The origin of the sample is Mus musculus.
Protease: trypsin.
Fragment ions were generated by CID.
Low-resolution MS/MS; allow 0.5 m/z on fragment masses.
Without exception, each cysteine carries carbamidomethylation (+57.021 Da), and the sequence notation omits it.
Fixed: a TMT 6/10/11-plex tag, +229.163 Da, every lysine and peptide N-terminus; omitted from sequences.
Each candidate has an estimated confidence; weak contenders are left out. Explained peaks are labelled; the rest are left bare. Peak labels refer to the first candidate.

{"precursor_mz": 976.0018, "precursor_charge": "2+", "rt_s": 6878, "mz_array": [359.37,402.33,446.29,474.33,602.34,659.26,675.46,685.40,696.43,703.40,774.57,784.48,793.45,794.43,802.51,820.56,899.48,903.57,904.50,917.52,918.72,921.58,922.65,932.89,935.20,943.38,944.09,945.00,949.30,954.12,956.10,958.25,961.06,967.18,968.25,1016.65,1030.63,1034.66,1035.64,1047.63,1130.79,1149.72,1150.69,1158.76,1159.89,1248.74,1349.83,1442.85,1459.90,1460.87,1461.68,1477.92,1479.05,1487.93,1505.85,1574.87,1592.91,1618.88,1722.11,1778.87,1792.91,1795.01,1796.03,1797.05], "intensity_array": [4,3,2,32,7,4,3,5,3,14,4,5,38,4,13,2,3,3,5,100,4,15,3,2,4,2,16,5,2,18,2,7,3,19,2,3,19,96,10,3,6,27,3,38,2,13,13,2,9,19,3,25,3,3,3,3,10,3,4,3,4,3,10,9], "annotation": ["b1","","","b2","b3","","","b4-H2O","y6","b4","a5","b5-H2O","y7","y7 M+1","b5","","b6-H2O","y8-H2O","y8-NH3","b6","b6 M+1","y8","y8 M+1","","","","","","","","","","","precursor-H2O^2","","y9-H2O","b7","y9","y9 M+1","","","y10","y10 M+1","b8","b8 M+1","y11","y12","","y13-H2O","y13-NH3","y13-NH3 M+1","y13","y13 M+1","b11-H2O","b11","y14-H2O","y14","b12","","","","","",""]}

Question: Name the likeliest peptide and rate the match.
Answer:
#1 EDQTVDIQPSYLTGR, probability 0.99

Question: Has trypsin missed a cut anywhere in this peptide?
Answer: No, none.

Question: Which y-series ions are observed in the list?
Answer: y6, y7, y8, y9, y10, y11, y12, y13 and y14.

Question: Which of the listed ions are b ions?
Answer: b1, b2, b3, b4, b5, b6, b7, b8, b11 and b12.

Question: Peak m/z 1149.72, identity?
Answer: Identity of m/z 1149.72: y10 - the last 10 residues (DIQPSYLTGR), charge 1+.